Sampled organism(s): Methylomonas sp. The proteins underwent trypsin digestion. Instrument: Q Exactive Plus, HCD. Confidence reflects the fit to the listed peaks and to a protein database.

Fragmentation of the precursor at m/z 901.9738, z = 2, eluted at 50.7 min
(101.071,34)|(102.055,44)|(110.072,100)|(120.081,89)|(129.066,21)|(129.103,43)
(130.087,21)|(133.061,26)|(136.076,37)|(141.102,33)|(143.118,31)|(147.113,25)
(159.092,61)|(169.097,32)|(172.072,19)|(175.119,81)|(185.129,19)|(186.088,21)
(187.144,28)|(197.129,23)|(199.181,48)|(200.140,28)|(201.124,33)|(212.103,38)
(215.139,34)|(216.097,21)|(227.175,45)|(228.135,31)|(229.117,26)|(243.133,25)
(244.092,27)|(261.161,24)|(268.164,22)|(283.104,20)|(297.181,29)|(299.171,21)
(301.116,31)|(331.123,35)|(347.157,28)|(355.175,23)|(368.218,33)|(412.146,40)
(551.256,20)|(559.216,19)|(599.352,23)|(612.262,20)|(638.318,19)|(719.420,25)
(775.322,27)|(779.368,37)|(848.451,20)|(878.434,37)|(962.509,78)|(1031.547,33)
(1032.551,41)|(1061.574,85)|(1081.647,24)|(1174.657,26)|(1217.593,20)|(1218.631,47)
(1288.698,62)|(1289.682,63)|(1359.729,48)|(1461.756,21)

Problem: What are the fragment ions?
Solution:
| m/z | ion |
|---|---|
| 175.119 | y1 |
| 719.420 | y7 |
| 848.451 | y8 |
| 962.509 | y9 |
| 1061.574 | y10 |
| 1174.657 | y11 |
| 1288.698 | y12 |
| 1359.729 | y13 |
| 216.097 | b3 |
| 331.123 | b4 |
| 612.262 | b7-NH3 |
| 244.092 | int GAD |
| 299.171 | int LAN |
| 102.055 | Imm-E |
| 120.081 | Imm-F |

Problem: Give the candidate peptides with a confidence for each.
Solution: SGADLANLVNEAALFAAR, 0.99